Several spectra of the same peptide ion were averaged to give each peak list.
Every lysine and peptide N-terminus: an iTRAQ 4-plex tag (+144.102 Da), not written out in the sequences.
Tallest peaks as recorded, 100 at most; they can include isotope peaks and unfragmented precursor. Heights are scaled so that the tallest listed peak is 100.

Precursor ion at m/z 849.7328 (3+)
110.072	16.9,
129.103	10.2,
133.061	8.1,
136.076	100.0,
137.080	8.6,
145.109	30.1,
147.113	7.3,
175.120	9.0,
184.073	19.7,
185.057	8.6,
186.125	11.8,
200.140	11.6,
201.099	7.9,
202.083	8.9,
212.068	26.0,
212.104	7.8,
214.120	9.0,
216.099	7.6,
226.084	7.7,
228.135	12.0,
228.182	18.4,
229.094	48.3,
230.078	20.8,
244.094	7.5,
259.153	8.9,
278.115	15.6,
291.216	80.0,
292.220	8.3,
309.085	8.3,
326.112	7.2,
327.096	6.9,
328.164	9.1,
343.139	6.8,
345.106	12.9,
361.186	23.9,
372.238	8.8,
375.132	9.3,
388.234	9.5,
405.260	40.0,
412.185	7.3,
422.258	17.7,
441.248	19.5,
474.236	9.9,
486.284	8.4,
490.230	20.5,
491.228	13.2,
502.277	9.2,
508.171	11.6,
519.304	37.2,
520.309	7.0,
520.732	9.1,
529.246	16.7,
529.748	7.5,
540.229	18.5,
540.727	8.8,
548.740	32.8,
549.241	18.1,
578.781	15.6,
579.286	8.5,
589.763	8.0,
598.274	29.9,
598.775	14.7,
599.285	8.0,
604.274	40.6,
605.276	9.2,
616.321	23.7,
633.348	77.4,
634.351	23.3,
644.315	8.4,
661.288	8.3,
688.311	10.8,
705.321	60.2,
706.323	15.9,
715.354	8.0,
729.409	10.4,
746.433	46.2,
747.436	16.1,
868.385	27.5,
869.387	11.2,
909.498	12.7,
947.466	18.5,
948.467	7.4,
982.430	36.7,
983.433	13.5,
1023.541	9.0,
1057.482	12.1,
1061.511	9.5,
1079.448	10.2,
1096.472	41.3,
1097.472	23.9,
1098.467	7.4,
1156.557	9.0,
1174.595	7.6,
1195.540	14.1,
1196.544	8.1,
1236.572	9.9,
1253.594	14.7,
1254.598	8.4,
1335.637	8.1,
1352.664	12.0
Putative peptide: TDENTYNNVVDDNYINNNK
Confidence: 0.99
Mods: only the fixed ones; Theoretical neutral mass: 2546.1765 Da; Matched intensity: 69%
Annotation: 291.216 y(1), 405.260 y(2), 519.304 y(3), 633.348 y(4), 746.433 y(5), 909.498 y(6), 1023.541 y(7), 1253.594 y(9), 1352.664 y(10), 361.186 b(2), 490.230 b(3), 604.274 b(4), 705.321 b(5), 868.385 b(6), 982.430 b(7), 1096.472 b(8), 1195.540 b(9), 388.234 y(2)-NH3, 502.277 y(3)-NH3, 616.321 y(4)-NH3, 729.409 y(5)-NH3, 1236.572 y(9)-NH3, 1335.637 y(10)-NH3, 1079.448 b(8)-NH3, 186.125 int NV-CO, 200.140 int IN-CO, 201.099 int NN-CO, 202.083 int DN-CO, 214.120 int NV, 216.099 int NT, 226.084 int EN-H2O, 228.135 int IN, 229.094 int NN, 230.078 int DN, 244.094 int EN, 278.115 int YN, 328.164 int NNV, 343.139 int NNN, 345.106 int DDN, 491.228 int YNNV, 508.171 int DDNY, 136.076 imm. Y, 145.109 tag ion, 137.080 imm. Y isotope, 292.220 y(1) isotope, 520.309 y(3) isotope, 605.276 b(4) isotope, 634.351 y(4) isotope, 706.323 b(5) isotope, 747.436 y(5) isotope, 869.387 b(6) isotope, 983.433 b(7) isotope, 1097.472 b(8) isotope, 1098.467 b(8) 2nd isotope, 1196.544 b(9) isotope, 1254.598 y(9) isotope

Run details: The sample derives from Plasmodium falciparum. Peptide fragmentation: HCD.